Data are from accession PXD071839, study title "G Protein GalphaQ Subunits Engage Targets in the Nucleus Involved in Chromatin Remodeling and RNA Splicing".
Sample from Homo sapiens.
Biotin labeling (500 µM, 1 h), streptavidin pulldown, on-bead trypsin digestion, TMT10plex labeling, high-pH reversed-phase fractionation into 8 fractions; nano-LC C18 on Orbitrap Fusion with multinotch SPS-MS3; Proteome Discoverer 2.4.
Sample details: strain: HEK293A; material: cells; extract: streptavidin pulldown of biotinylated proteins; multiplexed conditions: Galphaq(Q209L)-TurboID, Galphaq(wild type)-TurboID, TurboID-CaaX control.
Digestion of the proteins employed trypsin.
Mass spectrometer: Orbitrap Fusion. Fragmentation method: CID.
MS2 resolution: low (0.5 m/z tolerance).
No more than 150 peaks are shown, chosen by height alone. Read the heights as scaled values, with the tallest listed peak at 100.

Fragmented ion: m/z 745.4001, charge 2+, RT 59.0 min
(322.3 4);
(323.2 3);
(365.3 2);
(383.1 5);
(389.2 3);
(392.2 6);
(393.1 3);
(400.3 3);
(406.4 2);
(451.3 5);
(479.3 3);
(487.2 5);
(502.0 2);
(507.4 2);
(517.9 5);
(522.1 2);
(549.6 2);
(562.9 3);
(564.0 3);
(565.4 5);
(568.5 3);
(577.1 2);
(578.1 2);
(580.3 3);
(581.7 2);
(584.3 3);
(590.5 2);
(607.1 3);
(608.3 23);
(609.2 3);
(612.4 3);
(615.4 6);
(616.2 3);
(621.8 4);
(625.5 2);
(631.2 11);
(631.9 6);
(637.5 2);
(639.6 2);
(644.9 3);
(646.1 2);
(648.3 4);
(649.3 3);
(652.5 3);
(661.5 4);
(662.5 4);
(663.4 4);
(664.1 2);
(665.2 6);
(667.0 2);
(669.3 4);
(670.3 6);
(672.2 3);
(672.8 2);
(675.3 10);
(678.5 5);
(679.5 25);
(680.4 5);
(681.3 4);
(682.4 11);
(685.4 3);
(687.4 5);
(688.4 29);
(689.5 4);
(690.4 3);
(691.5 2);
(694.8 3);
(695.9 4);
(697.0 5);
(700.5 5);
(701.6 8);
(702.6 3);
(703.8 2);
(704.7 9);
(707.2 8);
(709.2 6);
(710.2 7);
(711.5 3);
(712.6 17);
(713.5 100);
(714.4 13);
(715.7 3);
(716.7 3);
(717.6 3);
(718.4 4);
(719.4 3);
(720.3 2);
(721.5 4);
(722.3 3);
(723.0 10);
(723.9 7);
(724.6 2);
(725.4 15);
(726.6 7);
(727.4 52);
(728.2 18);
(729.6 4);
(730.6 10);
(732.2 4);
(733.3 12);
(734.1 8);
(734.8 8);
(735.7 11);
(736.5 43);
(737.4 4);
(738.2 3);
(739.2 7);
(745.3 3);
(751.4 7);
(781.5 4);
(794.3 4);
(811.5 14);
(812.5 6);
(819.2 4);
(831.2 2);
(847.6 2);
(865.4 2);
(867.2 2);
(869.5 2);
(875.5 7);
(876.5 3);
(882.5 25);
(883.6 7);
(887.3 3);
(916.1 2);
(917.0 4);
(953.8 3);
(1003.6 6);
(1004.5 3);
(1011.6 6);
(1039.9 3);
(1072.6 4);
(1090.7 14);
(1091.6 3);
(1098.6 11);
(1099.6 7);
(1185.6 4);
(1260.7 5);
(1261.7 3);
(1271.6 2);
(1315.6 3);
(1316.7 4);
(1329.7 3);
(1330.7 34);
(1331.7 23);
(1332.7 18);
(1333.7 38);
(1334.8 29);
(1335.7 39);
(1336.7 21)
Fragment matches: 400.3 -> y3 | 451.3 -> a2 | 479.3 -> b2 | 580.3 -> a3 | 608.3 -> b3 | 609.2 -> b3 13C | 615.4 -> y5 | 616.2 -> y5 13C | 679.5 -> b4 | 680.4 -> b4 13C | 736.5 -> precursor-18(2+) | 811.5 -> y7 | 812.5 -> y7 13C | 875.5 -> b6 | 876.5 -> b6 13C | 882.5 -> y8 | 883.6 -> y8 13C | 1003.6 -> b7 | 1004.5 -> b7 13C | 1011.6 -> y9 | 1072.6 -> b8-18 | 1090.7 -> b8 | 1091.6 -> b8 13C | 1098.6 -> y10 | 1099.6 -> y10 13C
First choice: [TMTpro]-SSEAPVQSPQR [very strong, 99%]
PTMs: a TMTpro tag on the N-terminus
Theoretical neutral mass: 1488.7857 Da
Mass error: -0.0 ppm
Explained intensity: 21%
Backbone bonds with an ion: 7 of 10
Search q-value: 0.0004
Measured neutral mass: 1488.786 Da